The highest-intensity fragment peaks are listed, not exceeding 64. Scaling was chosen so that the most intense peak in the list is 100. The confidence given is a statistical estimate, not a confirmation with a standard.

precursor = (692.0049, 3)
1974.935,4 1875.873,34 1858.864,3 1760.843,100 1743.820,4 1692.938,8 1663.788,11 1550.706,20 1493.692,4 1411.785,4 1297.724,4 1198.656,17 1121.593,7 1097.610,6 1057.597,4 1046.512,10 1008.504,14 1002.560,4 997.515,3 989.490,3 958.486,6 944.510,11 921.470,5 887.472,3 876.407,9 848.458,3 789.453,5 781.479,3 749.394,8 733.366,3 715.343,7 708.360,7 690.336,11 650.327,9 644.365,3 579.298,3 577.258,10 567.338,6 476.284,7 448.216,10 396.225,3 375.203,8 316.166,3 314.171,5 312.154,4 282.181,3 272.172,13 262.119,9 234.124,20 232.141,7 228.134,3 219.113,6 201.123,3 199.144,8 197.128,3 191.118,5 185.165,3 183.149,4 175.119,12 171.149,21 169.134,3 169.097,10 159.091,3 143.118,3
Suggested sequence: VVDPLGNPVDGLGEIESEGR and a sodium ion in place of a proton (+21.982 Da), position not fixed by the fragments [highly likely]
Protein's organism: Streptomyces rimosus
Peak identities:
m/z 169.134: int(PV-CO)
m/z 171.149: a(2)
m/z 175.119: y(1)
m/z 197.128: int(PV)
m/z 199.144: b(2)
m/z 228.134: int(GLG)
m/z 232.141: y(2)
m/z 312.154: int(VDP)
m/z 314.171: b(3)
m/z 448.216: y(4)
m/z 577.258: y(5)
m/z 690.336: y(6)
m/z 876.407: y(8)
m/z 989.490: y(9)
m/z 1046.512: y(10)
m/z 1493.692: y(14)
m/z 1550.706: y(15)
m/z 1663.788: y(16)
m/z 1743.820: y(17)-NH3
m/z 1760.843: y(17)
m/z 1875.873: y(18)
m/z 1974.935: y(19)

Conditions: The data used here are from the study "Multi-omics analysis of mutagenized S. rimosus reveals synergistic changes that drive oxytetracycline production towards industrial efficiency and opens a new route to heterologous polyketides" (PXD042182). Taxonomy: Streptomyces rimosus subsp. rimosus. Sample conditions: material: cells. The digest was prepared with trypsin. The spectra were recorded on Q Exactive HF. These are deconvoluted peaks, so an ion of higher charge, the precursor included, can appear at its 1+ m/z.